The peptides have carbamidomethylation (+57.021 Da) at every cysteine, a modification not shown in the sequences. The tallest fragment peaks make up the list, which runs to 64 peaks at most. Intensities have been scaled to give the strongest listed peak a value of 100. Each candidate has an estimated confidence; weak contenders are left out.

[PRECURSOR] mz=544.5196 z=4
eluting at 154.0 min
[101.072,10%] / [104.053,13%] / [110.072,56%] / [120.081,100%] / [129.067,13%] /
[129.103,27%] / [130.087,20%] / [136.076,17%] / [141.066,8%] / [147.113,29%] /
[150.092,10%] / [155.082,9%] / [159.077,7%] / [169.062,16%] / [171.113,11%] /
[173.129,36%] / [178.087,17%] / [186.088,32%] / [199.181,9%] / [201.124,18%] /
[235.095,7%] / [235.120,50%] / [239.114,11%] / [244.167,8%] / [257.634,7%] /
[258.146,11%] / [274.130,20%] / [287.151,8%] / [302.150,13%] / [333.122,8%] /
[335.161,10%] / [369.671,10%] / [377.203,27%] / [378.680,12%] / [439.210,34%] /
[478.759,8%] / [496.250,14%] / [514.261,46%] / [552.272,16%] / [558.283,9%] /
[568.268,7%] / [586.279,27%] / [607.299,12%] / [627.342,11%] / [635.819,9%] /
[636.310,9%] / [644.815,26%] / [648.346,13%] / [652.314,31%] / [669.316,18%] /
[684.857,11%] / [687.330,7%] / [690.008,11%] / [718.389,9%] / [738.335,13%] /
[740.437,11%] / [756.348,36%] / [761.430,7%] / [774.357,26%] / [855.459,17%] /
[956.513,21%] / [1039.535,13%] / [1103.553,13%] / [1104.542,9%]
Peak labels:
101.072 Q immonium
104.053 M immonium
110.072 H immonium
120.081 F immonium
129.103 y1-H2O
130.087 y1-NH3
147.113 y1
155.082 int PG
171.113 int IG
173.129 int SI-CO
186.088 int GQ
201.124 int SI
235.120 b2
239.114 int HT
257.634 y4++
258.146 y2-H2O
274.130 b3-H2O
302.150 int PGF
333.122 int GQM[+15.9949]
335.161 b6-H2O++
377.203 y3
378.680 b7-H2O++
439.210 b4
478.759 y8++
496.250 y4-H2O
514.261 y4
552.272 y9++
558.283 a5
568.268 b5-H2O
586.279 b5
607.299 y10-H2O++
627.342 y5
635.819 y11-H2O++
636.310 y11-NH3++
644.815 y11++
669.316 b6-H2O
687.330 b6
740.437 y6
756.348 b7-H2O
774.357 b7
855.459 y7
956.513 y8
1103.553 y9
Potential peptides:
- HPGFFTSIGQM[+15.9949]TDLIHTEK - firm, 99%
PTMs: oxidation on M11 | Calculated monoisotopic mass: 2174.0466 Da | Intensity explained: 79% | Protein match: Prolyl 4-hydroxylase subunit alpha-1 (P4HA1, P13674) | Location: 18-36 | Order not shown by the fragments: H1-P2, G3-F4, G9-Q10, T17-E18

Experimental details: The analysed material came from Homo sapiens. HLA class I complexes immunoaffinity purified from cells, peptides eluted; some samples SILAC labelled or SCX fractionated; LC-MS/MS on Q Exactive. These are HCD spectra.